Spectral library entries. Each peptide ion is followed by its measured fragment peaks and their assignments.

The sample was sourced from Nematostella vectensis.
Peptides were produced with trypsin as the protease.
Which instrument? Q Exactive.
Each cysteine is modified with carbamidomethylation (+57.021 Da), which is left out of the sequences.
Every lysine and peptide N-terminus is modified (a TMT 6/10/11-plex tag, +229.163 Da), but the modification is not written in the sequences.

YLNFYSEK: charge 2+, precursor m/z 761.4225
100.100|2
101.071|3
102.055|1 <imm. E>
110.071|5
120.081|3 <imm. F>
133.060|6
136.075|4 <imm. Y>
156.123|1
159.092|1
173.149|4
174.054|1
175.119|3
175.156|7
186.153|3
188.159|8
204.098|1
212.102|2
228.134|2 <int. LN>
229.166|3
230.170|100 <cleaved tag>
234.123|2
248.180|3
313.243|2
323.135|1
365.238|21 <a1>
375.201|1 <int. LNF>
376.275|29 <y1>
393.233|47 <b1>
478.321|7 <a2>
487.307|1 <y2-18>
505.317|9 <y2>
506.316|21 <b2>
523.342|2
574.338|1 <y3-18>
592.349|25 <y3>
620.359|24 <b3>
661.347|2
739.431|10 <a4>
752.412|5 <parent-18^2>
752.906|11 <parent-17^2>
755.411|20 <y4>
767.427|18 <b4>
774.434|2
902.484|20 <y5>
930.490|14 <b5>
982.468|1
989.532|2
999.499|4
1016.522|21 <y6>
1027.491|3
1115.590|2
1118.568|2 <a7>
1128.554|2 <b7-18>
1129.609|19 <y7>
1132.601|1
1140.574|2
1146.562|8 <b7>
1164.577|5
1207.590|1
1292.669|10
1346.684|3
1347.685|6
1363.703|6
1364.705|37
Assignment confidence: 0.99

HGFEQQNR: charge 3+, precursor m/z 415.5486
101.071|12 <imm. Q>
102.055|16 <imm. E>
110.071|17 <imm. H>
112.087|15 <imm. R-17>
113.071|3
115.086|7
116.070|6
120.080|100 <imm. F>
136.075|3
157.108|3 <y1-18>
158.092|14 <y1-17>
173.133|8
175.118|38 <y1>
176.159|11
177.101|13 <int. GF-28>
188.159|2
199.107|6
205.096|3 <int. GF>
212.102|4
227.101|5
230.169|34 <cleaved tag>
240.097|9
248.180|10
249.122|3
255.107|4
272.134|9 <y2-17>
273.211|4
289.160|10 <y2>
301.206|9
328.160|4
336.685|3
339.233|32 <a1>
358.227|6
366.139|3
367.227|60 <b1>
376.714|11
387.254|6
396.254|16 <a2>
400.192|9 <y3-17>
417.219|15 <y3>
424.248|53 <b2>
471.310|3
472.249|3
475.342|6
485.272|8
510.238|2
527.265|7 <y4-18>
528.250|16 <y4-17>
543.321|47 <a3>
545.276|17 <y4>
571.317|18 <b3>
603.399|4
639.280|8
656.306|9 <y5-18>
672.319|9
672.367|5 <a4>
674.318|12 <y5>
675.384|10
700.358|12 <b4>
750.508|9
765.407|19
812.423|4
829.449|61
1085.635|10
Assignment confidence: 0.99

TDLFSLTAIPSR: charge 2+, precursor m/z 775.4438
110.071|32
112.087|2 <imm. R-17>
120.081|10 <imm. F>
136.075|6
158.135|3
175.118|13 <y1>
176.159|25
188.159|6
195.087|5
197.128|2
217.133|2
230.170|65 <cleaved tag>
248.180|3
301.243|2
303.222|2 <a1>
331.217|3 <b1>
342.176|9 <y3-17>
343.254|5
359.203|9 <y3>
376.275|11
388.254|18
416.249|70
429.737|2
437.218|3
446.244|15 <b2>
472.289|2 <y4>
475.344|2
487.322|18
495.278|4
506.316|7
515.317|100
519.279|2
559.328|5 <b3>
568.379|6
589.353|5
612.370|12
644.373|2 <y6>
653.352|5
678.403|2 <a4>
702.436|5
706.395|6 <b4>
719.464|4
747.437|33
753.429|4
766.436|10 <parent-18^2>
773.377|7
780.386|3
793.429|5 <b5>
844.486|4 <y8>
906.513|3 <b6>
932.588|4
989.546|2 <b7-18>
991.555|5 <y9>
1007.556|4 <b7>
1060.585|5 <b8-18>
1078.596|8 <b8>
1104.638|11 <y10>
1191.682|4 <b9>
1219.667|5 <y11>
1273.704|2
1320.709|4
1374.736|3
1391.748|7
1392.747|24
Assignment confidence: 0.99

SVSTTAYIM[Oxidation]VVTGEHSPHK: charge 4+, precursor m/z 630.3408
110.071|7 <imm. H>
136.075|29 <imm. Y>
155.117|1
158.092|1
171.148|1
175.118|3
176.159|1
180.101|3
219.115|4 <int. M[Oxidation]V-28>
225.097|2 <int. HS>
230.169|10 <cleaved tag>
247.110|2 <int. M[Oxidation]V>
249.159|2
261.126|3 <int. IM[Oxidation]>
315.258|2
343.252|3
346.178|2 <int. M[Oxidation]VV>
360.193|1 <int. IM[Oxidation]V>
376.274|8 <y1>
416.269|2 <b2>
424.188|1 <int. YIM[Oxidation]>
442.321|1
503.301|2 <b3>
512.208|2
513.333|8 <y2>
586.339|2 <b4-18>
604.347|3 <b4>
610.385|21 <y3>
611.277|2
669.374|6
687.384|3 <b5-18>
697.417|6 <y4>
705.394|9 <b5>
732.407|1
748.437|2 <a6>
758.422|6 <b6-18>
776.431|24 <b6>
816.465|3 <y5-18>
826.504|2
834.475|5 <y5>
911.498|2 <a7>
916.518|2
917.519|4
939.495|15 <b7>
1020.538|5 <y7>
1030.604|1
1052.580|3 <b8>
1101.639|2
1102.642|7
1103.576|3 <y8-18>
1121.585|9 <y8>
1202.642|3 <y9-18>
1215.742|1
1220.653|9 <y9>
1241.757|1
1301.713|1 <y10-18>
1319.721|7 <y10>
1373.761|5
1384.746|1
1402.758|6 <y11-64>
1466.756|3 <y11>
1515.837|6 <y12-64>
1889.147|100
Assignment confidence: 0.99

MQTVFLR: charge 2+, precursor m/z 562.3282
101.071|2 <imm. Q>
104.053|2 <imm. M>
110.071|13
112.087|8 <imm. R-17>
115.086|4
116.070|6
120.081|42 <imm. F>
156.113|7
158.092|16 <y1-17>
175.118|88 <y1>
176.159|6
188.159|7
201.122|2 <int. TV>
212.102|2 <int. QT-18>
230.113|2 <int. QT>
230.169|40 <cleaved tag>
233.164|9 <int. FL-28>
261.159|5 <int. FL>
271.175|13 <y2-17>
281.664|2
286.656|4
288.202|4 <y2>
295.660|4
317.201|2
322.192|2
332.139|2
333.214|9 <a1>
336.189|4
361.209|14 <b1>
376.274|4
409.218|3
435.270|5 <y3>
461.273|2 <a2>
489.267|13 <b2>
503.281|2
514.244|3
530.333|11
532.255|2
534.338|4 <y4>
540.313|8
546.290|3
572.303|7 <b3-18>
590.314|34 <b3>
611.275|2
617.365|2
635.385|7 <y5>
645.357|4
661.387|9 <a4>
671.372|6 <b4-18>
689.382|48 <b4>
745.433|2 <y6-18>
808.455|7 <a5>
835.479|9
836.450|41 <b5>
894.483|13
921.537|2 <a6>
922.487|4
948.496|7
949.527|6 <b6>
965.520|37
966.517|100
994.515|2
1064.619|3
1105.635|5
Assignment confidence: 0.99

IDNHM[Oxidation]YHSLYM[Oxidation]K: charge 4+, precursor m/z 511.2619
110.071|87 <imm. H>
111.073|5 <imm. H M+1>
119.049|4
136.075|70 <imm. Y>
173.128|8
176.159|5
179.092|4
188.159|4
193.141|3
201.122|3
207.087|4
225.097|5
230.080|6
248.179|4
273.133|5
301.128|5
315.258|4 <a1>
343.253|7 <b1>
432.287|4
458.279|33 <b2>
459.311|51 <y2-64>
459.331|43
475.305|3
523.308|22 <y2>
523.342|3
544.328|3 <a3>
572.322|22 <b3>
622.373|40 <y3-64>
664.358|5
671.268|3
681.385|17 <a4>
686.371|16 <y3>
692.353|4 <b4-17>
709.380|7 <b4>
735.457|4 <y4-64>
792.414|13 <b5-64>
822.488|4 <y5-64>
856.415|19 <b5>
863.497|8
864.502|16
901.469|4
927.483|4
955.480|9 <b6-64>
991.482|4 <a6>
1019.479|9 <b6>
1047.516|4
1063.566|17
1064.542|9
1092.538|11 <b7-64>
1111.512|5
1128.541|30 <a7>
1144.532|4
1151.575|7
1156.537|15 <b7>
1161.558|20
1179.569|12 <b8-64>
1215.572|9 <a8>
1225.556|23 <b8-18>
1243.571|16 <b8>
1246.649|4
1274.643|4
1338.639|3 <b9-18>
1502.075|47
1531.935|100
Assignment confidence: 0.99